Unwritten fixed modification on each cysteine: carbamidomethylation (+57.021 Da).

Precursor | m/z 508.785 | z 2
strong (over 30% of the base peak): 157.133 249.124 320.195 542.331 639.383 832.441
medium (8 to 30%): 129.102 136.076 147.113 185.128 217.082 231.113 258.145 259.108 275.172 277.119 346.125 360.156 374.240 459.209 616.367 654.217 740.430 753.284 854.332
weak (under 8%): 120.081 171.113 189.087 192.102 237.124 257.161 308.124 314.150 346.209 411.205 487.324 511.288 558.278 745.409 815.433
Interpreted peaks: 147.113 is y1 +K | 275.172 is y2 +Q | 374.240 is y3 +V | 487.324 is y4 +L | 616.367 is y5 +E | 745.409 is y6 +E | 832.441 is y7 +S | 185.128 is b2 +AI | 129.102 is y1-H2O | 257.161 is y2-H2O | 258.145 is y2-NH3 | 157.133 is a2 | 346.125 is internal-SEE | 459.209 is internal-ISEE
Peptide call: AISEELVQK [99%]
Modifications: none; Intensity explained: 45%; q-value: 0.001; Measured neutral mass: 1015.555 Da; Termini: one end was not made by the enzyme; Order not fixed by the main ion series: A1-I2

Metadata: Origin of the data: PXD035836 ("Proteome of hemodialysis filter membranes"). Source species: Homo sapiens. The digestion used trypsin. Which fragmentation method? HCD.